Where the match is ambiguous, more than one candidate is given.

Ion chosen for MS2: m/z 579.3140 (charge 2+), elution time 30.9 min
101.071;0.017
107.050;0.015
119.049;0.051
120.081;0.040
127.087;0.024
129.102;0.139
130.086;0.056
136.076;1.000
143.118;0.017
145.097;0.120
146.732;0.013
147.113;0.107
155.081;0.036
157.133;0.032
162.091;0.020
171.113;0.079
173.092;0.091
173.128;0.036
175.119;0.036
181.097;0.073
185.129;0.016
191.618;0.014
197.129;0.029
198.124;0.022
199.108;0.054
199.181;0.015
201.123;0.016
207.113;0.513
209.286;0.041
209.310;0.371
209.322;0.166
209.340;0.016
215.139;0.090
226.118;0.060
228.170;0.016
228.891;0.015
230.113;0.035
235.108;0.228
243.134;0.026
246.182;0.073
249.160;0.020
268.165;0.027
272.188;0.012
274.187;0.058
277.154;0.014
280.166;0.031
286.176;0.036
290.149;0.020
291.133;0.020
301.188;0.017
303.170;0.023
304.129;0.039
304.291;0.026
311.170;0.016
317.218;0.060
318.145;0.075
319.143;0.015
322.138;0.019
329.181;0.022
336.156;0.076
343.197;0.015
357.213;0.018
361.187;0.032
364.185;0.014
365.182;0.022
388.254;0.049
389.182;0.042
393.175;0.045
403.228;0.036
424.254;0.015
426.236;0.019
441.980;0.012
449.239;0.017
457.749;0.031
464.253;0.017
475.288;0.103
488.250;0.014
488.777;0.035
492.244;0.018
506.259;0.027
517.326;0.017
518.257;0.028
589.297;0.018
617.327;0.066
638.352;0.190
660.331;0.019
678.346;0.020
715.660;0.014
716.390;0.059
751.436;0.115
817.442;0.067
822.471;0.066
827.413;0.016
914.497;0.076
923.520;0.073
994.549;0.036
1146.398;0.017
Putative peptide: YATALYSAAVK
Certainty: 99%
Modifications: none | Molecular formula: C54H84N12O16 | Theoretical neutral mass: 1156.6128 Da | Share of listed intensity explained: 64% | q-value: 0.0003 | Neutral mass: 1156.613 Da
Ion assignments: {"y1 +K": 147.113, "y2 +V": 246.182, "y3 +A": 317.218, "y4 +A": 388.254, "y5 +S": 475.288, "y6 +Y": 638.352, "y7 +L": 751.436, "y8 +A": 822.471, "y9 +T": 923.520, "y10 +A": 994.549, "b2 +YA": 235.108, "b3 +T": 336.156, "y1-H2O": 129.102, "y1-NH3": 130.086, "y2-H2O": 228.170, "y6-NH3++": 311.170, "y8-NH3++": 403.228, "y10-H2O++": 488.777, "b3-H2O": 318.145, "b4-H2O": 389.182, "a2": 207.113, "internal AV-CO": 143.118, "internal AT-CO": 145.097, "internal AT-H2O": 155.081, "internal AL-CO": 157.133, "internal AV": 171.113, "internal AT": 173.092, "internal AL": 185.129, "internal SAA": 230.113, "internal LY-CO": 249.160, "internal TAL-H2O": 268.165, "internal LY": 277.154, "internal TAL": 286.176, "internal YSA-H2O": 304.129, "internal YSA": 322.138, "internal SAAV": 329.181, "internal ATAL": 357.213, "internal LYS": 364.185, "internal YSAA": 393.175, "internal TALY": 449.239, "imm Y": 136.076}

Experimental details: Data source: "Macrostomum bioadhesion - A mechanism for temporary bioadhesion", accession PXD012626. The specimen is from Macrostomum lignano. Cleavage enzyme: trypsin. Instrument: Q Exactive (fragmentation by HCD).